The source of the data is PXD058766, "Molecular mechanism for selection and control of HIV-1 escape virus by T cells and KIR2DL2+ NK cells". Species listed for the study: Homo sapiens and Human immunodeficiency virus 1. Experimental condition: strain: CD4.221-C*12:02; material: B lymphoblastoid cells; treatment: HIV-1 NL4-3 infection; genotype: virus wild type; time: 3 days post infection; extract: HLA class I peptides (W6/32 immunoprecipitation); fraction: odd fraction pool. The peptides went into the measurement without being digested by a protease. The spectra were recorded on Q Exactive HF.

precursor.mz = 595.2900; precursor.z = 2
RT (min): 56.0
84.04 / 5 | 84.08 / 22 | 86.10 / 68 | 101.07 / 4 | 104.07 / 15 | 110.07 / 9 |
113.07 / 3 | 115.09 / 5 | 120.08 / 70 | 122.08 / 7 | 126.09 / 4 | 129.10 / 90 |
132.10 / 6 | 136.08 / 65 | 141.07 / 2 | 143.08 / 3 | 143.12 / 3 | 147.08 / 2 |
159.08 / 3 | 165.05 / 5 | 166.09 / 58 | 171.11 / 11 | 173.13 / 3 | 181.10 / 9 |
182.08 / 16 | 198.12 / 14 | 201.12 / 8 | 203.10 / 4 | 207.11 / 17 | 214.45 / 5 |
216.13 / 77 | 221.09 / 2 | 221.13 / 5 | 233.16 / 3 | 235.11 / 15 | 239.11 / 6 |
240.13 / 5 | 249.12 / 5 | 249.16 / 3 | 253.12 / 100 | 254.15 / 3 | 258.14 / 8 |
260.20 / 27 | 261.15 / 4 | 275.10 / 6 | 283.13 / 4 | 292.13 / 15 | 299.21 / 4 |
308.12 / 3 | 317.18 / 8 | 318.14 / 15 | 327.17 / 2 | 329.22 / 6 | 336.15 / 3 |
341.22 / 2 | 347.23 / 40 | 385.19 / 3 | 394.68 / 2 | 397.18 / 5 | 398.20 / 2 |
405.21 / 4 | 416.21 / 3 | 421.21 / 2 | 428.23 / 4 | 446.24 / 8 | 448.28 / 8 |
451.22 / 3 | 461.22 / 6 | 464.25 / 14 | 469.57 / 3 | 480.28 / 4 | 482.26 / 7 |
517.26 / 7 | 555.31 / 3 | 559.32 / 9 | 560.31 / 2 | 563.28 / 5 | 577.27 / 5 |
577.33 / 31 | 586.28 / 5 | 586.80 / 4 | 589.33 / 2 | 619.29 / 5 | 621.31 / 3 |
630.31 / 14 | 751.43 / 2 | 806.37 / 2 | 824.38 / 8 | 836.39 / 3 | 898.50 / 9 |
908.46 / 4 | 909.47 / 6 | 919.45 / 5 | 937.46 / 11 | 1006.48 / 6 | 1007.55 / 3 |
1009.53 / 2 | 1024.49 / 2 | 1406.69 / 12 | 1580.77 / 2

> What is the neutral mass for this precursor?
It comes to 1188.565 Da, via (m/z − 1.00728) × 2.

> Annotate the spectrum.
E-H2O immonium (84.04), K-NH3 immonium (84.08), L/I immonium (86.10), F immonium (120.08), Y immonium (136.08), b2-H2O (141.07), b2 (159.08), y1 (166.09), y2-H2O (235.11), internal GLS-H2O (240.13), y2 (253.12), internal GLS (258.14), internal SYG (308.12), b4-H2O (398.20), y4-H2O (405.21), b4 (416.21), internal SYGL (421.21), b5 (517.26), y5 (586.28), b8-H2O (806.37), b8 (824.38), a9 (909.47), b9-H2O (919.45), b9 (937.46), b10-H2O (1006.48), b10 (1024.49)

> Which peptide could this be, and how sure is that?
1. GTKETSYGLSF 99%

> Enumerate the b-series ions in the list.
b2, b4, b5, b8, b9 and b10.

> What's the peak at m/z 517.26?
That peak, m/z 517.26, is b5: the first 5 residues (GTKET), charge 1+.

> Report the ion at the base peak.
The ion observed at m/z 253.12 is y2. It represents the last 2 residues (SF), charge 1+.

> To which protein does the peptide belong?
Sorting and assembly machinery component 50 homolog (SAMM50, Q9Y512, Homo sapiens), residues 166 to 176.